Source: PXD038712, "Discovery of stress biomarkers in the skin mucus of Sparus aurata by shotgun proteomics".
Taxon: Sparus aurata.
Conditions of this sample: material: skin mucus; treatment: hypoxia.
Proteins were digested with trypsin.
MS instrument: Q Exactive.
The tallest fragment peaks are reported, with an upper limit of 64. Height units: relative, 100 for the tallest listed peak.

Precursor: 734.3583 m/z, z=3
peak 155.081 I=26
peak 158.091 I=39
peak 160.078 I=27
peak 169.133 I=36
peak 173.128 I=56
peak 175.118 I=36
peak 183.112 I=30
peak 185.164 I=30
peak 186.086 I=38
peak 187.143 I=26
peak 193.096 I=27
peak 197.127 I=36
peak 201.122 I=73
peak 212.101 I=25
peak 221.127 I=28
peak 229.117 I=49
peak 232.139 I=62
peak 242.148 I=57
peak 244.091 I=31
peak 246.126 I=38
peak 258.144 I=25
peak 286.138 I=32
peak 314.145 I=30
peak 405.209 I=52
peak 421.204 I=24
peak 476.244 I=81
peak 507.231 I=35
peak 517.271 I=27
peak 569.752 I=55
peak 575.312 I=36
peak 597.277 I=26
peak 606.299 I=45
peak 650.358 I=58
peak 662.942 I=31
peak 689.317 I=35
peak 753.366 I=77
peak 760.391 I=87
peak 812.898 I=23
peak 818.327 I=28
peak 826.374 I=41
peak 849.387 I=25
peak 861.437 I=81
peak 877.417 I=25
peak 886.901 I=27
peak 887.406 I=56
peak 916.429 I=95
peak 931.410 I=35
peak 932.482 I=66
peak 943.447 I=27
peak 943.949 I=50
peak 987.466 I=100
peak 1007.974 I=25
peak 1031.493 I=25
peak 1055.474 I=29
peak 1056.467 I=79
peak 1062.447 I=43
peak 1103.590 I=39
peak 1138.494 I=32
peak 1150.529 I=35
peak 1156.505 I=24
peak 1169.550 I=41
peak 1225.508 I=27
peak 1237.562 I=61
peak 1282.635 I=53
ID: C[Carbamidomethyl]LSVHPDM[Oxidation]VTIATGQVAGNSK
Assignment confidence: high
Lower-ranked matches: none
Modified residues: carbamidomethylation on C1 and oxidation on M8 | Formula: C91H153N27O32S2 | Calculated mass: 2200.0616 Da | Error: -3.9 ppm | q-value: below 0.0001 | Protein's organism: Sparus aurata | Order taken from the database: C1-H5, P6-V9, G14-Q15, G18-K21
Labelled peaks: 246.126 is a(2)+, 405.209 is y(4)+, 476.244 is y(5)+, 569.752 is b(10)-H2O++, 575.312 is y(6)+, 597.277 is b(5)+, 760.391 is y(8)+, 861.437 is y(9)+, 932.482 is y(10)+, 1055.474 is b(9)+, 1138.494 is b(10)-H2O+, 1156.505 is b(10)+